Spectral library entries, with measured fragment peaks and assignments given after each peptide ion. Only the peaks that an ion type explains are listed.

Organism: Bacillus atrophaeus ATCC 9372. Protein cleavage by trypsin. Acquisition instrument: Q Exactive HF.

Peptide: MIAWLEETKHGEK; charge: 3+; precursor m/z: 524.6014
110.071(0.07) [imm(H)]  129.102(0.20) [y1-H2O+]
147.113(0.08) [y1+]  159.091(0.15) [imm(W)]
215.139(0.06) [internal LE-CO]  217.137(1.00) [a2+]
230.128(0.14) [internal AW-CO]  243.134(0.06) [internal LE]
245.131(0.16) [b2+]  258.123(0.38) [internal AW]
333.177(0.09) [y3+]  371.207(0.09) [internal IAW]
470.234(0.19) [y4+]  535.776(0.16) [y9++]
628.817(0.12) [y10++]  664.334(0.24) [y11++]
699.375(0.08) [y6+]  720.872(0.06) [y12++]
828.426(0.12) [y7+]  939.443(0.06) [y8-H2O+]
957.461(0.28) [y8+]  1070.548(0.28) [y9+]
Match probability: 0.99

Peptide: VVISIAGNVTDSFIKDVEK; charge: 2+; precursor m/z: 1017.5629
147.112(0.12) [y1+]  171.149(0.40) [a2+]
199.144(0.78) [b2+]  201.123(0.21) [internal IS]
258.144(0.13) [y2-H2O+]  276.155(0.12) [y2+]
282.180(0.18) [internal VIS-H2O]  300.192(0.09) [internal VIS]
312.228(0.25) [b3+]  375.223(0.12) [y3+]
381.249(0.84) [b4-H2O+]  399.259(0.42) [b4+]
490.249(0.22) [y4+]  494.332(0.24) [b5-H2O+]
618.345(0.33) [y5+]  761.890(0.15) [y14++]
853.520(0.10) [b9+]  861.945(0.17) [y16++]
862.447(0.21) [y16++ isotope]  918.491(0.20) [y17++]
965.529(0.38) [y8+]  1080.556(0.16) [y9+]
1181.605(0.60) [y10+]  1280.670(0.23) [y11+]
1377.684(0.10) [y12-NH3+]  1394.706(0.23) [y12+]
1434.709(0.11) [y13-NH3+]  1451.736(0.91) [y13+]
1505.745(0.13) [y14-NH3+]  1522.773(1.00) [y14+]
1635.853(0.17) [y15+]  1722.889(0.27) [y16+]
Match probability: 0.99

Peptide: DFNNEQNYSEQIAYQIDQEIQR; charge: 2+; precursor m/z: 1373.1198
303.177(0.15) [y2+]  416.261(0.17) [y3+]
491.187(0.05) [b4+]  545.303(0.12) [y4+]
603.203(0.05) [b5-NH3+]  620.230(0.17) [b5+]
656.334(0.06) [y5-NH3+]  673.362(0.40) [y5+]
730.274(0.05) [b6-H2O+]  731.263(0.07) [b6-NH3+]
748.284(0.05) [b6+]  788.389(0.47) [y6+]
845.300(0.10) [b7-NH3+]  862.326(0.06) [b7+]
901.473(0.34) [y7+]  1008.368(0.14) [b8-NH3+]
1012.508(0.07) [y8-NH3+]  1025.396(0.14) [b8+]
1029.531(0.55) [y8+]  1192.594(0.59) [y9+]
1224.446(0.04) [b10-NH3+]  1263.630(1.00) [y10+]
1352.489(0.04) [b11-NH3+]  1376.717(0.31) [y11+]
1487.745(0.07) [y12-NH3+]  1504.773(0.23) [y12+]
1633.818(0.15) [y13+]  1720.847(0.45) [y14+]
1883.923(0.19) [y15+]  1997.958(0.18) [y16+]
2126.027(0.05) [y17+]
Match probability: 0.99

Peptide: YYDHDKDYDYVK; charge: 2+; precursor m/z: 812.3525
129.102(1.00) [y1-H2O+]  130.086(0.51) [y1-NH3+]
136.076(0.77) [imm(Y)]  147.113(0.78) [y1+]
246.181(0.37) [y2+]  591.772(0.59) [y9++]
930.463(0.31) [y7+]  1045.477(0.36) [y8+]
1215.456(0.52) [b9+]
Match probability: 0.99